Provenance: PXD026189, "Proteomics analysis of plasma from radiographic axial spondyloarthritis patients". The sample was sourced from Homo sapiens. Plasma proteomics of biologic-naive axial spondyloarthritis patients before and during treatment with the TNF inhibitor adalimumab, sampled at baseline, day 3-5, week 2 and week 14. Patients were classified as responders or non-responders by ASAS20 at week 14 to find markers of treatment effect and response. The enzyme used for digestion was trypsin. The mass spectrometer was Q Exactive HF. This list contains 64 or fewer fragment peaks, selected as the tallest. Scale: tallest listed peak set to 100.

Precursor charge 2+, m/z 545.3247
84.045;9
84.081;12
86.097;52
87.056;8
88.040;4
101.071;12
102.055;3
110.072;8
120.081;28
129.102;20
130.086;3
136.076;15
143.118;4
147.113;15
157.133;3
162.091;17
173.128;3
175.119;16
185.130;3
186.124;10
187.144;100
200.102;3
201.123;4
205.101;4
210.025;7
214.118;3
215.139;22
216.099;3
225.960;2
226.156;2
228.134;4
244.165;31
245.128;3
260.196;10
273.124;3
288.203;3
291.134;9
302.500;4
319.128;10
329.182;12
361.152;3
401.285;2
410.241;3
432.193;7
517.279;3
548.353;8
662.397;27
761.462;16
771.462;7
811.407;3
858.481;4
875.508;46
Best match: TLNVNFLLR
ID confidence: 0.99
Also possible: none
PTMs: none
Molecular formula: C50H84N14O13
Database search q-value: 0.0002
Neutral mass: 1088.635 Da
Specificity: one end was not made by the enzyme
Order not shown by the fragments: T1-L2
Explained peaks:
mz,ion
187.144,a2
86.097,Imm-L/I
875.508,y7
120.081,Imm-F
662.397,y5
215.139,b2
761.462,y6
175.119,y1
329.182,b3
186.124,int. NV-CO
87.056,Imm-N
548.353,y4
858.481,y7-NH3
228.134,int. LN
214.118,int. NV
288.203,y2
410.241,b4-H2O
401.285,y3